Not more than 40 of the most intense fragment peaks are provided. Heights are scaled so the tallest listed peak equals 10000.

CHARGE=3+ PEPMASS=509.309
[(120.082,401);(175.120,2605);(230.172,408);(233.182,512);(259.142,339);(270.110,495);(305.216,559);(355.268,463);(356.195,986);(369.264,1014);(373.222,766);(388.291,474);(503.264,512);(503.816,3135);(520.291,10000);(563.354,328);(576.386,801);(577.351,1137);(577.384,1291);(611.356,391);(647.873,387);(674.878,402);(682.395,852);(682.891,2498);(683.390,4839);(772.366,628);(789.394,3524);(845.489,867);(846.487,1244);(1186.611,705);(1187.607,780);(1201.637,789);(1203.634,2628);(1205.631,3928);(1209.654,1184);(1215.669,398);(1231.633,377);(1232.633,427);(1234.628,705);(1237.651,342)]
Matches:
1. (tmtpro)-K(tmtpro)PGDFPTR (secure, 98%)
Formula: C57[13C]14H114N14[15N]4O18 | Intensity explained: 48% | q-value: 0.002 | From protein: Immunoglobulin-like domain-containing receptor 2 (Ildr2, B5TVM2) | Protein's organism: Mus musculus | Order not fixed by the main ion series: P2-D4, P6-T7
Peaks accounted for:
imm F: 120.082
y1: 175.120
y2-NH3: 259.142
int(PGD): 270.110
whole tag: 305.216
y3-NH3: 356.195
b1++: 369.264
y3: 373.222
y4-NH3: 503.264
b4++: 503.816
y4: 520.291
b5++: 577.351
y7-NH3: 772.366
y7: 789.394

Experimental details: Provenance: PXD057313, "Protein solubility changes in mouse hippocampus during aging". The sample derives from Mus musculus. Sample details: run type: fraction series; material: hippocampus; fraction: 6. The proteins were cleaved with trypsin. Data were collected with HCD fragmentation on Orbitrap Exploris 480.